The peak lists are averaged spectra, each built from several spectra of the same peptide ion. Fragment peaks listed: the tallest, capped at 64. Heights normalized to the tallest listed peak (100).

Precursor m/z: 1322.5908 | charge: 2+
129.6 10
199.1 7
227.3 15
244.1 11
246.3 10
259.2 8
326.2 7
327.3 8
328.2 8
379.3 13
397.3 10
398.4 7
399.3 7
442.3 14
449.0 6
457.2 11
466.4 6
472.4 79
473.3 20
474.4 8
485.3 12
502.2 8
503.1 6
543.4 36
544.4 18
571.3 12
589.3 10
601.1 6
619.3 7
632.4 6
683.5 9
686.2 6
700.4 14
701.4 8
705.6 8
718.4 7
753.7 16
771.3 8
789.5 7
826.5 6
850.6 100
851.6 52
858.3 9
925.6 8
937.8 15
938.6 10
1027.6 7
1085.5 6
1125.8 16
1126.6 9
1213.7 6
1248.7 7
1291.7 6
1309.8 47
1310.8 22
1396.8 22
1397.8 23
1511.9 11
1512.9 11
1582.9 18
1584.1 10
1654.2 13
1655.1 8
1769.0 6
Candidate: NEEESEASDAADSPSTSSPPIAPEVK, secure
PTMs: none
Ion assignments:
246.3: y2
472.4: y4
543.4: y5
753.7: y7
850.6: y8
937.8: y9
1125.8: y11
1309.8: y13
1396.8: y14
1511.9: y15
1582.9: y16
1769.0: y18
244.1: b2
502.2: b4
589.3: b5
718.4: b6
789.5: b7
1248.7: b12
1291.7: y13-H2O
227.3: b2-NH3
485.3: b4-NH3
571.3: b5-H2O
700.4: b6-H2O
771.3: b7-H2O
858.3: b8-H2O
473.3: y4 13C
851.6: y8 13C
938.6: y9 13C
1126.6: y11 13C
1310.8: y13 13C
1397.8: y14 13C
1512.9: y15 13C
1584.1: y16 13C

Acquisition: Species: Zea mays. Fragmentation by HCD. Low-resolution MS/MS; allow 0.5 m/z on fragment masses.